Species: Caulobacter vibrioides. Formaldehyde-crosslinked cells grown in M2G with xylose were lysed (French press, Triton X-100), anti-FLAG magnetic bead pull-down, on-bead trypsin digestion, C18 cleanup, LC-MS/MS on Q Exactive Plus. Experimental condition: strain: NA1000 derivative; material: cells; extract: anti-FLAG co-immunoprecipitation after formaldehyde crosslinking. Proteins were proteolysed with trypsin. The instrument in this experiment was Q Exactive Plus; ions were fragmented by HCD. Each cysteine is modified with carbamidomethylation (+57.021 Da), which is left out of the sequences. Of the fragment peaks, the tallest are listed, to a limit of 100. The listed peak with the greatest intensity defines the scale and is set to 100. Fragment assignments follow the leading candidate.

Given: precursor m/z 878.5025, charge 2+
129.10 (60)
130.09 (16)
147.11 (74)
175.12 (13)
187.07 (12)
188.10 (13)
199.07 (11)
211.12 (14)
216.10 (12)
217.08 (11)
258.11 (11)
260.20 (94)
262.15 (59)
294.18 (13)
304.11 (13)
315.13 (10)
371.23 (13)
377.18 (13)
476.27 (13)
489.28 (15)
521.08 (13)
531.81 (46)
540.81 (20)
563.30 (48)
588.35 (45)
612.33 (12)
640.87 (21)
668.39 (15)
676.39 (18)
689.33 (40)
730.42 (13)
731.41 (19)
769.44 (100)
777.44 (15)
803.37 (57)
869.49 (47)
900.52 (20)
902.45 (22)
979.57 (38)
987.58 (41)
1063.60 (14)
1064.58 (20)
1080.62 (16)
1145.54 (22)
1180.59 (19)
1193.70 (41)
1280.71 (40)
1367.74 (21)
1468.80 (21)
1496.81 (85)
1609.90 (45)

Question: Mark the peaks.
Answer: 147.11 = y1+, 260.20 = y2+, 476.27 = y4+, 563.30 = y5+, 676.39 = y6+, 777.44 = y7+, 987.58 = y9+, 668.39 = b7+, 769.44 = b8+, 979.57 = b10+, 1080.62 = b11+, 540.81 = b11++, 1193.70 = b12+, 1280.71 = b13+, 640.87 = b13++, 1367.74 = b14+, 1496.81 = b15+, 1609.90 = b16+, 129.10 = y1-H2O+, 130.09 = y1-NH3+, 371.23 = y3-H2O+, 211.12 = b2-NH3+, 1063.60 = b11-NH3+, 531.81 = b11-H2O++, 588.35 = b12-H2O++, 869.49 = precursor-H2O++, 304.11 = SSE internal

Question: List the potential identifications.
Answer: ARLNGGVTPLTLSSELK - 0.99